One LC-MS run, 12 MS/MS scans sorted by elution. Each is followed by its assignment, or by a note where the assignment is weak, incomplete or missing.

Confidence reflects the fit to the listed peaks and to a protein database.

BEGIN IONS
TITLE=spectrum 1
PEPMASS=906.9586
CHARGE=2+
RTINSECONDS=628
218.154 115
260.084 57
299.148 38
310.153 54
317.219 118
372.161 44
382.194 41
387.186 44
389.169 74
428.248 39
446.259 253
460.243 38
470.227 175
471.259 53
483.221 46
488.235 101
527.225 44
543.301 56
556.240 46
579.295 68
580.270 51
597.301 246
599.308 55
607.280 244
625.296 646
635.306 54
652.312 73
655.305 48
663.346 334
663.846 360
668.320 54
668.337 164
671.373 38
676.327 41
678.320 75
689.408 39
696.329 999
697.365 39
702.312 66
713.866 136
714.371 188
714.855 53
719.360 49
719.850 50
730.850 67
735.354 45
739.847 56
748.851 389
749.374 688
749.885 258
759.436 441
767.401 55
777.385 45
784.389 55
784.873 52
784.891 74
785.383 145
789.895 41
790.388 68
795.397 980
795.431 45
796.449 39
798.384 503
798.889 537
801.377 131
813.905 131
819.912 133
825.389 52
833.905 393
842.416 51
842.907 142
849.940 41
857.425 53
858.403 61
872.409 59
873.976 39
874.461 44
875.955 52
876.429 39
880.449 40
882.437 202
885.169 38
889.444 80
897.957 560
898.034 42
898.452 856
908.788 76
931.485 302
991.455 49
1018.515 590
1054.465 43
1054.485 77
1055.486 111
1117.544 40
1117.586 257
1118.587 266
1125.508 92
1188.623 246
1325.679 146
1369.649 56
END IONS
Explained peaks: 317.219 is y3; 446.259 is y4; 759.436 is y7; 1117.586 is y11; 1188.623 is y12; 1325.679 is y13; 663.346 is y13^2; 713.866 is y14^2; 813.905 is y16^2; 857.425 is y17^2; 387.186 is b4; 488.235 is b5; 625.296 is b6; 696.329 is b7; 1054.485 is b11; 1125.508 is b12; 748.851 is b15^2; 798.384 is b16^2; 833.905 is b17^2; 428.248 is y4-18; 671.373 is y6-17; 470.227 is b5-18; 607.280 is b6-18; 678.320 is b7-18; 739.847 is b15-18^2; 825.389 is b17-17^2; 460.243 is a5; 597.301 is a6; 668.337 is a7; 897.957 is p-18^2; 898.452 is p-17^2; 310.153 is int ATH; 389.169 is int SEAT; 471.259 is int NKEV; 663.846 is y13^2 13C; 714.371 is y14^2 13C; 798.889 is b16^2 13C; 1118.587 is y11 13C
First choice: VSEATHAATGEANKEVAK
Est. probability: 75%

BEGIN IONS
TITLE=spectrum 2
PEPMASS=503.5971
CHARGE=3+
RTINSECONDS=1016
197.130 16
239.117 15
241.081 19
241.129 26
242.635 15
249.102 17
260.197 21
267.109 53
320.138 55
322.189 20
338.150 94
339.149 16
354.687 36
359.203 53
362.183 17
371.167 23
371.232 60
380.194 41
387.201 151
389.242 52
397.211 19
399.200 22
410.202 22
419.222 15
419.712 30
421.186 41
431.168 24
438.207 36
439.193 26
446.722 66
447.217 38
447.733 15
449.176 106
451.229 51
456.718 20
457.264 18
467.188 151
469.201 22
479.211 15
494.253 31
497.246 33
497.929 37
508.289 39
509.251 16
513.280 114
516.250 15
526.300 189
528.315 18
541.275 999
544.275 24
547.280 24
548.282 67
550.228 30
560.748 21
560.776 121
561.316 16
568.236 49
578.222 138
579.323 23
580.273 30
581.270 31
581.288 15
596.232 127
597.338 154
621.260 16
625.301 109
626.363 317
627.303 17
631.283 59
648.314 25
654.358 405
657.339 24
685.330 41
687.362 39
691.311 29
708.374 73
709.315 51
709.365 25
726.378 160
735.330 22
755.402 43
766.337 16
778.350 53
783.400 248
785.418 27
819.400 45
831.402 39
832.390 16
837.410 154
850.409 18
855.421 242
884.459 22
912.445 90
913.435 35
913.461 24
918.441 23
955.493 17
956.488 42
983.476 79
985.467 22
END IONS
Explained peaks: 260.197 is y2; 389.242 is y3; 526.300 is y4; 597.338 is y5; 726.378 is y6; 855.421 is y7; 387.201 is b3; 541.275 is b5; 654.358 is b6; 783.400 is b7; 912.445 is b8; 983.476 is b9; 560.776 is b10^2; 625.301 is b11^2; 371.232 is y3-18; 508.289 is y4-18; 579.323 is y5-18; 708.374 is y6-18; 354.687 is y6-18^2; 837.410 is y7-18; 241.129 is b2-17; 359.203 is a3; 513.280 is a5; 626.363 is a6; 755.402 is a7; 955.493 is a9; 497.929 is p-17^3; 267.109 is int HE; 362.183 is int HEI-18; 380.194 is int HEI; 397.211 is int EPGI; 451.229 is int AHEI; 467.188 is int EEAH
First choice: SR[Methyl]EPGIEEAHEIK
Est. probability: 75%
Also possible: SRE[Methyl]PGIEEAHEIK - 15%
The site of the modification is ambiguous.

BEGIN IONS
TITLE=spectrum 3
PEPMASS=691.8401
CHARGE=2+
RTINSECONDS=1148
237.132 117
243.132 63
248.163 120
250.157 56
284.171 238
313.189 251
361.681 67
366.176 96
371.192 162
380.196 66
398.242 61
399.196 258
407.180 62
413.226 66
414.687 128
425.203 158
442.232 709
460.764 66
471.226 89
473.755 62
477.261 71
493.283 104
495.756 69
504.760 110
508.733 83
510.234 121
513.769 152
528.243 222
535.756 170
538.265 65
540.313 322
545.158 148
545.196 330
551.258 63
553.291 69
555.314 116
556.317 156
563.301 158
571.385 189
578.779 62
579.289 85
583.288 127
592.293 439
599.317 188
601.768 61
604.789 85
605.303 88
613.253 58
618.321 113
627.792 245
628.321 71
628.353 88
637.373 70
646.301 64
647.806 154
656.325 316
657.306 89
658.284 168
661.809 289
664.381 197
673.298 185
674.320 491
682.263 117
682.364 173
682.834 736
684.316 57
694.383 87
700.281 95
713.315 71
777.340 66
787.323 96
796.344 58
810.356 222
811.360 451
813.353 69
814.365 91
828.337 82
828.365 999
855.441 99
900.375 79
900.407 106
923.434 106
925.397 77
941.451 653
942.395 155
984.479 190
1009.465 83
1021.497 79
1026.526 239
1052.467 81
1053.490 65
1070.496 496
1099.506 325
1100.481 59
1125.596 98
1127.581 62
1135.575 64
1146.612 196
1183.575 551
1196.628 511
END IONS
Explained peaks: no assignments
First choice: unassigned

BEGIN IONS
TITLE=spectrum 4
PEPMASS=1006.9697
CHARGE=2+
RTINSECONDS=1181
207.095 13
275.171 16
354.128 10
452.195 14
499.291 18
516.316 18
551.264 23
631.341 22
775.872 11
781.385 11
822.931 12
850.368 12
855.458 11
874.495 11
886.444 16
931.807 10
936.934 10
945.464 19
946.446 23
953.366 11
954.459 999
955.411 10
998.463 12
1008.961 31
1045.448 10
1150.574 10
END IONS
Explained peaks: 275.171 is y2; 516.316 is y4; 631.341 is y5; 781.385 is y13^2; 452.195 is b4; 551.264 is b5; 955.411 is b8; 499.291 is y4-17; 855.458 is y7-17; 998.463 is p-17^2
First choice: HQDAVSEM[Carbamidomethyl]GEQIDQLQK
Est. probability: 15%
Also possible: HQDAVSE[Carbamidomethyl]MGEQIDQLQK - 15%; HQDAVSEMGE[Carbamidomethyl]QIDQLQK - 10%
The site of the modification is ambiguous.

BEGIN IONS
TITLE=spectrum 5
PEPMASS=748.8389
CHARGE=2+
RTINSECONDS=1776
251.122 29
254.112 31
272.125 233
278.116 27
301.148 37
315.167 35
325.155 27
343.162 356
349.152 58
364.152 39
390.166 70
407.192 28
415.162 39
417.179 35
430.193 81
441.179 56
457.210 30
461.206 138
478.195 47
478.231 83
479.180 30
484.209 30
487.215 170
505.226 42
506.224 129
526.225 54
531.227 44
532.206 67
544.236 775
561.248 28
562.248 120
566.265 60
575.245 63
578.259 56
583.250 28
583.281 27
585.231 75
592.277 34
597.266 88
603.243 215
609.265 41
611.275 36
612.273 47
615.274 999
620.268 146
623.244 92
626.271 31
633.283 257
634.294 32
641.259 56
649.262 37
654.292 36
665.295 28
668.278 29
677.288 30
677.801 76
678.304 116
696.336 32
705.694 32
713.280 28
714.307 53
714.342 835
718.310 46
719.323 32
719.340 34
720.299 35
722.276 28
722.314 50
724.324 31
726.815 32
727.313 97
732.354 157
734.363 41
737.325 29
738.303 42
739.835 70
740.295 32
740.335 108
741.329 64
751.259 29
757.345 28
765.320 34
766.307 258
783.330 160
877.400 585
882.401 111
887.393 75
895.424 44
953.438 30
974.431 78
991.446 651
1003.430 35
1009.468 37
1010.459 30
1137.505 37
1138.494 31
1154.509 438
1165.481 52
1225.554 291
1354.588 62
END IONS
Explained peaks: 301.148 is y3; 430.193 is y4; 487.215 is y5; 544.236 is y6; 615.274 is y7; 714.342 is y8; 877.400 is y9; 991.446 is y10; 1154.509 is y11; 1225.554 is y12; 1354.588 is y13; 677.801 is y13^2; 272.125 is b3; 343.162 is b4; 506.224 is b5; 620.268 is b6; 783.330 is b7; 882.401 is b8; 953.438 is b9; 1010.459 is b10; 526.225 is y6-18; 597.266 is y7-18; 696.336 is y8-18; 974.431 is y10-17; 254.112 is b3-18; 325.155 is b4-18; 603.243 is b6-17; 765.320 is b7-18; 766.307 is b7-17; 315.167 is a4; 478.231 is a5; 592.277 is a6; 739.835 is p-18^2; 278.116 is int YN; 349.152 is int AYN; 364.152 is int EAY; 441.179 is int YNY; 478.195 is int EAYN; 678.304 is y13^2 13C; 740.335 is p-18^2 13C
First choice: AAEAYNYVAGGED[Dehydrated]GK
Est. probability: 70%
Also possible: AAEAYNYVAGGE[Dehydrated]DGK - 20%
The site of the modification is ambiguous.

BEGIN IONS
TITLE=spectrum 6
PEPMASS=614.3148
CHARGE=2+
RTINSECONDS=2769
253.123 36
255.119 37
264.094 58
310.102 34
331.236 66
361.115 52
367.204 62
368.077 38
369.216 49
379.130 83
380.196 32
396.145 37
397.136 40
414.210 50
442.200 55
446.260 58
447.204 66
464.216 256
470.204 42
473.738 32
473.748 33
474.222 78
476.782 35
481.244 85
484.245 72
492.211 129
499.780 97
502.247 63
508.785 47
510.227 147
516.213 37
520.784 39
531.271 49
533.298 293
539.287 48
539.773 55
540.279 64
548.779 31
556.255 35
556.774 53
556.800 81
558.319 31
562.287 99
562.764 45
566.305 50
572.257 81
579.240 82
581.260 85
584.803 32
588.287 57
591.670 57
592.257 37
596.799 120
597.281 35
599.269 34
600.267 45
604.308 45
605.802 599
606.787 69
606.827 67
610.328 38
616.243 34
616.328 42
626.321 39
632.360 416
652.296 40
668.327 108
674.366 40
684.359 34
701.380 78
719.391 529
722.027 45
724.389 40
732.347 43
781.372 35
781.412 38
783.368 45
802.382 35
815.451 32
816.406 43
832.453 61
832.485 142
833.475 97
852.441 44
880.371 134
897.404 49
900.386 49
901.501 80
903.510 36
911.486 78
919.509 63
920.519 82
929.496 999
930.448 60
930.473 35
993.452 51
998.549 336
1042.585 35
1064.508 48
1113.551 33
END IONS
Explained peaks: no assignments
First choice: unknown

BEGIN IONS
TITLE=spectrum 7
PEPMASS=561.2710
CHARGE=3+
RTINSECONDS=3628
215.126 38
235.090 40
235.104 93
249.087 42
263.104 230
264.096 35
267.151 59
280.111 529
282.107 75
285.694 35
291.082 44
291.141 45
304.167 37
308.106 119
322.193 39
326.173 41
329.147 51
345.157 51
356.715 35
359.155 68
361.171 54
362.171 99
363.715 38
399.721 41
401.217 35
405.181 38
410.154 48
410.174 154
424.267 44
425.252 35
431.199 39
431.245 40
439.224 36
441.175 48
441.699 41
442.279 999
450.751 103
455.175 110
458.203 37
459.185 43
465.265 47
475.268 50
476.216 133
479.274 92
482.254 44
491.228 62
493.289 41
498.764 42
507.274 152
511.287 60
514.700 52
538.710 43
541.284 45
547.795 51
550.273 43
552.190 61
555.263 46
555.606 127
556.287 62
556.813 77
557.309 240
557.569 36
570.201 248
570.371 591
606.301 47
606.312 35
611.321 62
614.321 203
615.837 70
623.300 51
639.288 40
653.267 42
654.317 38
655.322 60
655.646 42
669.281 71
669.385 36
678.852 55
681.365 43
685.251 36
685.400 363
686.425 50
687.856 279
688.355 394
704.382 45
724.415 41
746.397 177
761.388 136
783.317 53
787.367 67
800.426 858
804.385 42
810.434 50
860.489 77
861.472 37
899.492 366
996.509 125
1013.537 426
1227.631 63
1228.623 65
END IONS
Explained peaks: 442.279 is y4; 570.371 is y5; 285.694 is y5^2; 685.400 is y6; 800.426 is y7; 899.492 is y8; 1013.537 is y9; 507.274 is y9^2; 556.813 is y10^2; 1227.631 is y11; 614.321 is y11^2; 687.856 is y12^2; 761.388 is y13^2; 308.106 is b2; 455.175 is b3; 570.201 is b4; 783.317 is b6; 424.267 is y4-18; 425.252 is y4-17; 996.509 is y9-17; 498.764 is y9-17^2; 547.795 is y10-18^2; 678.852 is y12-18^2; 552.190 is b4-18; 280.111 is a2; 555.263 is p-18^3; 263.104 is int FD; 329.147 is int DVN; 359.155 is int DDK; 362.171 is int FDV; 410.174 is int FFD; 476.216 is int FDVN; 688.355 is y12^2 13C
First choice: C[Carbamidomethyl]FFDVNVDDKPLGR
Est. probability: 75%

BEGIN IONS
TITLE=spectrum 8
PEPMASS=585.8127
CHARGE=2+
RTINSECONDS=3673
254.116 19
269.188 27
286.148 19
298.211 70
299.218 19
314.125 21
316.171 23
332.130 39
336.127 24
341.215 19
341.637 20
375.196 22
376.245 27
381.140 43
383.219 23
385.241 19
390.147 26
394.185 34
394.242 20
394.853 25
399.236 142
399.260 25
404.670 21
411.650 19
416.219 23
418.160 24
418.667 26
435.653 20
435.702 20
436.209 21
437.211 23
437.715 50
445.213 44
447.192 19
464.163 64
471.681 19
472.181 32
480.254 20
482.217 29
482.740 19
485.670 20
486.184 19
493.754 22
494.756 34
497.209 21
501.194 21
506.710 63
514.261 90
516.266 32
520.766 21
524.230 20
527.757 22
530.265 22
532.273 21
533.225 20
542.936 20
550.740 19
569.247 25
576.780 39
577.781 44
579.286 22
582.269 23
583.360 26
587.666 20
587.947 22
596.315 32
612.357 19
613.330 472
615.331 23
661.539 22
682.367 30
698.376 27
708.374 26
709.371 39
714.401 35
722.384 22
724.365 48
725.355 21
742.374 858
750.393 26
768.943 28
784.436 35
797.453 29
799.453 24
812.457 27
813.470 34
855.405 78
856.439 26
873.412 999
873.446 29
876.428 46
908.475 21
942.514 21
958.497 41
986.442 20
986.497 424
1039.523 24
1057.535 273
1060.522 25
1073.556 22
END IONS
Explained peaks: no assignments
First choice: unknown

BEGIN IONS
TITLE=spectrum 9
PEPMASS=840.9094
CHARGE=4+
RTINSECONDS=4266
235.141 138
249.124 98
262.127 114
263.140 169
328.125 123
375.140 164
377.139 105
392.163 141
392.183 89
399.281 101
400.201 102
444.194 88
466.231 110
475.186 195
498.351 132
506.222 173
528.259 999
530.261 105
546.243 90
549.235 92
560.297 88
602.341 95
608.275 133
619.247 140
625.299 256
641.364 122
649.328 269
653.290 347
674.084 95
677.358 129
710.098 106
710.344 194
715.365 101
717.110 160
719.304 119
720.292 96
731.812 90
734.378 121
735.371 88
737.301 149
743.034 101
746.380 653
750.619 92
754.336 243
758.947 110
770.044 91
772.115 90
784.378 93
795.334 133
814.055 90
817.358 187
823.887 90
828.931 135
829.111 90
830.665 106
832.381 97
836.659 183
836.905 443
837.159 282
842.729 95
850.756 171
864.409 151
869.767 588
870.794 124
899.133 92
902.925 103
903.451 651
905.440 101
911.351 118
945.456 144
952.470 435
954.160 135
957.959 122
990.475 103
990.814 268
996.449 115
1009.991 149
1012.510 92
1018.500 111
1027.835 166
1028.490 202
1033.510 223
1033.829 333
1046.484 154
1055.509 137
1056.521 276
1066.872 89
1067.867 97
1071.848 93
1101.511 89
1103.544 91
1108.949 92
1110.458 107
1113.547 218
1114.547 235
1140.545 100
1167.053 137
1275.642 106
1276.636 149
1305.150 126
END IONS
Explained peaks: 649.328 is y6; 746.380 is y7; 1055.509 is y10; 528.259 is y10^2; 1012.510 is y18^2; 1113.547 is y20^2; 1275.642 is y23^2; 850.756 is y23^3; 869.767 is y24^3; 903.451 is y25^3; 952.470 is y26^3; 990.475 is y27^3; 1033.510 is y28^3; 263.140 is b2; 392.183 is b3; 506.222 is b4; 653.290 is b5; 754.336 is b6; 235.141 is a2; 625.299 is a5; 836.659 is p-17^4; 836.905 is p-17^4 13C; 837.159 is p-17^4 13C2; 990.814 is y27^3 13C
First choice: YVENFTGPNIMAMHTMLINKPPDPGTQSSR[Methyl]
Est. probability: 35%

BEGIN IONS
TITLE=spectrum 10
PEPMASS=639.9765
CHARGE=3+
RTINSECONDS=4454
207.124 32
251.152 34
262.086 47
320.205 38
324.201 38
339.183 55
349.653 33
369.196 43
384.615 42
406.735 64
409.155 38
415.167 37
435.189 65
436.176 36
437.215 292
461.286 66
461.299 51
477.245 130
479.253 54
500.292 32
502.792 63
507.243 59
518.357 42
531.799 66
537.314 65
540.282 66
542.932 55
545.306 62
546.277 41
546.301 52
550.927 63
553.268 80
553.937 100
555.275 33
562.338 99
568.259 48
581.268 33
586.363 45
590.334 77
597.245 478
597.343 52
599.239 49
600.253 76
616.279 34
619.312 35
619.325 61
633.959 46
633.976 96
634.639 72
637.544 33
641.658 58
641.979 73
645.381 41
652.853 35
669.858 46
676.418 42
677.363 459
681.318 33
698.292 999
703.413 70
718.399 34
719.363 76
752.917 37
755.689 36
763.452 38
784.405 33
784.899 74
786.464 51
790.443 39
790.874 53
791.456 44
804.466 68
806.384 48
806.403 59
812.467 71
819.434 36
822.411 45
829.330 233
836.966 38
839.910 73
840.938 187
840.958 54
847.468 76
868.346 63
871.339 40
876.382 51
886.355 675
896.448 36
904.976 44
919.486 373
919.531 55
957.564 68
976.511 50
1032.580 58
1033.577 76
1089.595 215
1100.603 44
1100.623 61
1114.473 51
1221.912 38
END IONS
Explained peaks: 437.215 is y3; 597.245 is y4; 698.292 is y5; 349.653 is y5^2; 829.330 is y6; 415.167 is y6^2; 886.355 is y7; 1114.473 is y9; 477.245 is b4; 590.334 is b5; 703.413 is b6; 804.466 is b7; 919.486 is b8; 1032.580 is b9; 1089.595 is b10; 545.306 is b10^2; 868.346 is y7-18; 786.464 is b7-18; 562.338 is a5; 633.976 is p-18^3; 251.152 is int HL; 262.086 is int TC[Carbamidomethyl]; 409.155 is int TC[Carbamidomethyl]F; 461.286 is int PHLL; 677.363 is int PHLLTD
First choice: LEPHLLTDLGMTC[Carbamidomethyl]FDR
Est. probability: 75%

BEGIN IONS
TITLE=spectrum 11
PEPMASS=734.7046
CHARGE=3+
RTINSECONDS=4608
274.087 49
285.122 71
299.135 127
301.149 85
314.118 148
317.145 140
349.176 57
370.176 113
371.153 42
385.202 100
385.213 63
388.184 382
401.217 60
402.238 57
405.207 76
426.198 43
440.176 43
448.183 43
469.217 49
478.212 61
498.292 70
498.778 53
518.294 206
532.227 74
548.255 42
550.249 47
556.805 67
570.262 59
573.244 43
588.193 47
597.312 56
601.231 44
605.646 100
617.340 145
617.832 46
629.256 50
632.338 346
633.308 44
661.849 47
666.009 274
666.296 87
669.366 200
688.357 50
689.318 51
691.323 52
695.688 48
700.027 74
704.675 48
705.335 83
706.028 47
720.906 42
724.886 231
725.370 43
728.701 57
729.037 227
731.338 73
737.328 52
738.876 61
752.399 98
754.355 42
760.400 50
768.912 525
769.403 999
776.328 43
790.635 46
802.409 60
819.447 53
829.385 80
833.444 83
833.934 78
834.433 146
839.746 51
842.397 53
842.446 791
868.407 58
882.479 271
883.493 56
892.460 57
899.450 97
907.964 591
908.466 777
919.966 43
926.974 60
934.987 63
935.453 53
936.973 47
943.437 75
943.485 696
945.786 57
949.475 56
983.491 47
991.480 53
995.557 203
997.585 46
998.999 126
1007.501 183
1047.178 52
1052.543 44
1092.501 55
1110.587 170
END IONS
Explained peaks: 405.207 is y3; 518.294 is y4; 632.338 is y5; 769.403 is y6; 385.202 is y6^2; 882.479 is y7; 995.557 is y8; 498.292 is y8^2; 1110.587 is y9; 669.366 is y11^2; 768.912 is y13^2; 842.446 is y14^2; 907.964 is y15^2; 943.485 is y16^2; 1007.501 is y17^2; 317.145 is b3; 388.184 is b4; 666.296 is b6; 737.328 is b7; 1092.501 is b10; 899.450 is b16^2; 724.886 is y12-17^2; 760.400 is y13-17^2; 833.444 is y14-18^2; 833.934 is y14-17^2; 934.987 is y16-17^2; 998.999 is y17-17^2; 299.135 is b3-18; 370.176 is b4-18; 371.153 is b4-17; 728.701 is p-18^3; 729.037 is p-17^3; 478.212 is int QAMF; 834.433 is y14-17^2 13C; 908.466 is y15^2 13C
First choice: STQAMFAQNIDLLHNLT[Formyl]EK
Est. probability: 85%
Precursor mass error: +6.0 ppm | Explained intensity: 68% | Bond coverage: 14 of 18 | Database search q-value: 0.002

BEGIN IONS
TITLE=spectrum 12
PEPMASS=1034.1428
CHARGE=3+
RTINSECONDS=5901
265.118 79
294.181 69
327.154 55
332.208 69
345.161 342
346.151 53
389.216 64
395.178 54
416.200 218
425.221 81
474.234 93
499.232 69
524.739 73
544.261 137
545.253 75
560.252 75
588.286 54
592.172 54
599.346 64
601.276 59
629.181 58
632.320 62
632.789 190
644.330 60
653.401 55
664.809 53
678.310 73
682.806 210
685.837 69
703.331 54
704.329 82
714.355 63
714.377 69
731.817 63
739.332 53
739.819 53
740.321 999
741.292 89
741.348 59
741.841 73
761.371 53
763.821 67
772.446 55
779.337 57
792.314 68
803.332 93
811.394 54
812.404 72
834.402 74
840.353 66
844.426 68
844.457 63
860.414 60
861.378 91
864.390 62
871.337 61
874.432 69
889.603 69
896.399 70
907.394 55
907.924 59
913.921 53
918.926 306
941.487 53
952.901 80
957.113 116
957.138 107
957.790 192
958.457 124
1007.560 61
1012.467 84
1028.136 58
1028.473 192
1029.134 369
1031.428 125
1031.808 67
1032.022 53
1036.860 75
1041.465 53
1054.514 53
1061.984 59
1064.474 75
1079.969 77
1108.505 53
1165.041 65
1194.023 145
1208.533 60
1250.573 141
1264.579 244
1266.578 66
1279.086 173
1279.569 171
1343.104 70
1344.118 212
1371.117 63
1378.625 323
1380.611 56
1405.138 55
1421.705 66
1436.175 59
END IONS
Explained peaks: 294.181 is y2; 425.221 is y3; 588.286 is y4; 1264.579 is y10; 632.789 is y10^2; 952.901 is y15^2; 1250.573 is y21^2; 1279.086 is y22^2; 1343.104 is y23^2; 1378.625 is y24^2; 345.161 is b3; 416.200 is b4; 544.261 is b5; 601.276 is b6; 941.487 is b9; 327.154 is b3-18; 1028.136 is p-18^3; 1028.473 is p-17^3
First choice: C[Carbamidomethyl]ALAQGVQIVGVNDP[Oxidation]FIPADYMVYMFK and a calcium ion in place of two protons (+37.947 Da), position not fixed by the fragments
Est. probability: 40%

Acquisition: Material from Adineta vaga was analysed. Recorded for this sample: material: whole animal soluble protein extract. Proteolytic enzyme: trypsin. These spectra were measured on timsTOF Pro.